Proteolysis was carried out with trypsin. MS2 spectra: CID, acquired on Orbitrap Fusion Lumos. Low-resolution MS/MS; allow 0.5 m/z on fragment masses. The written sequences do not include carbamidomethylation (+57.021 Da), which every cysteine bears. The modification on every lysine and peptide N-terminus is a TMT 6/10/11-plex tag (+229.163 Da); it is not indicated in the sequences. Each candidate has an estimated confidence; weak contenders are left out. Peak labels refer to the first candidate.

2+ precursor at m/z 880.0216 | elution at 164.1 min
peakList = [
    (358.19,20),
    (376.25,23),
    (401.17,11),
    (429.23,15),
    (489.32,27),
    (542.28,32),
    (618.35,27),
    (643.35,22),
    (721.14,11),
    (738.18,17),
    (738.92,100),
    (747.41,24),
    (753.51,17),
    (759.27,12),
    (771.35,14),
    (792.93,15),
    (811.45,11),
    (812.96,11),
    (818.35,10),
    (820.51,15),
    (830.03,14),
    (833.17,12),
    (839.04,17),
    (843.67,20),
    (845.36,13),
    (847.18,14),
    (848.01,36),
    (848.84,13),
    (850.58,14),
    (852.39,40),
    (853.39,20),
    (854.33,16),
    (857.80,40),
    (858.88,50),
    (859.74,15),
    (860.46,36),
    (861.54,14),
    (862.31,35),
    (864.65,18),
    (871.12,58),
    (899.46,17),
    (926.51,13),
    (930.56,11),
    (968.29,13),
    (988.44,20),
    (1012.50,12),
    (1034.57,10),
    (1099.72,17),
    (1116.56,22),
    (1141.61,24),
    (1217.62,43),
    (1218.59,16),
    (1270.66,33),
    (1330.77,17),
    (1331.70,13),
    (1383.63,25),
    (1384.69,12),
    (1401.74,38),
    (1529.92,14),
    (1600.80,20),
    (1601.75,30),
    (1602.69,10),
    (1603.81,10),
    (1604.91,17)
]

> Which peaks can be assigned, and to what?
mz,ion
358.19,b1
376.25,y1
401.17,a2
429.23,b2
489.32,y2
542.28,b3
618.35,y3
643.35,b4
747.41,y4
771.35,b5
860.46,y5
861.54,y5 13C
871.12,parent-H2O 2+
899.46,b6
988.44,y6
1012.50,b7
1116.56,y7
1141.61,b8
1217.62,y8
1218.59,y8 13C
1270.66,b9
1330.77,y9
1331.70,y9 13C
1383.63,b10
1401.74,y10

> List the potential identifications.
QALTQQLEELK
Est. probability: 0.99

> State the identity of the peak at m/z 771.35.
m/z 771.35 corresponds to b5, i.e. the first 5 residues (QALTQ), charge 1+.